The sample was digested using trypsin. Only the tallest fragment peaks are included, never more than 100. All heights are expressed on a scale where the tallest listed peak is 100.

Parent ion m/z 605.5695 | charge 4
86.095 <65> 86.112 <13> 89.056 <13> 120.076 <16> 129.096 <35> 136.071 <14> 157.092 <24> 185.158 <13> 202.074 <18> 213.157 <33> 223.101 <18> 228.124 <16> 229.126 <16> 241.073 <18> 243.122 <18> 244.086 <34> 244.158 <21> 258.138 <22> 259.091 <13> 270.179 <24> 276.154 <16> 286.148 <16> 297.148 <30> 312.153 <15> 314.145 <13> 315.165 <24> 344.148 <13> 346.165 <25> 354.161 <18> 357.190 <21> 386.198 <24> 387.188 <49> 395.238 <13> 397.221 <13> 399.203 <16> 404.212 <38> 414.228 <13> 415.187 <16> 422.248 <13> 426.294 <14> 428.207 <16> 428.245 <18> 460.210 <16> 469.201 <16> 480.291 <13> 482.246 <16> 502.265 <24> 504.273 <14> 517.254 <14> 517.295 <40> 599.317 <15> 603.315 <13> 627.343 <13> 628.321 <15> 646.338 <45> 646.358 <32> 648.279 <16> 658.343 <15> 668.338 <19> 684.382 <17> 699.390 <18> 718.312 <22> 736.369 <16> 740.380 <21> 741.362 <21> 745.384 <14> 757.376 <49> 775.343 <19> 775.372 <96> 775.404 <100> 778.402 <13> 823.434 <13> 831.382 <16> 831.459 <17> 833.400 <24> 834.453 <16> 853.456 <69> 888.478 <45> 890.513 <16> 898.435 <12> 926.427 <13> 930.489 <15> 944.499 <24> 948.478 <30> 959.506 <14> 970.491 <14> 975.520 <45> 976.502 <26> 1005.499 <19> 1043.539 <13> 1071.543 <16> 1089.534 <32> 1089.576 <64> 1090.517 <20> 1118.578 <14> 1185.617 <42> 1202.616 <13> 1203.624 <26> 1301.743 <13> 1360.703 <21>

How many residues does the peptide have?
The peptide is 22 residues long.

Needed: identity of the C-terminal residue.
That is lysine (K).

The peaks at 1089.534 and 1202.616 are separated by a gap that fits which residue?
They sit 113.082 apart, and that matches leucine or isoleucine (L/I) (residue mass 113.084).

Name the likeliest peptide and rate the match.
* GVISYATNQALVINSLEELQEK	99%

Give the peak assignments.
Imm-L/I = 86.095, b3 = 270.179, y2 = 276.154, int. NQA = 314.145, int. INS = 315.165, y3-H2O = 386.198, y3-NH3 = 387.188, y3 = 404.212, int. INSL = 428.245, b5-H2O = 502.265, y4 = 517.295, y5-H2O = 628.321, y5 = 646.338, y6-H2O = 757.376, y6 = 775.372, b10 = 1005.499, y9 = 1089.534, b11 = 1118.578, y10 = 1202.616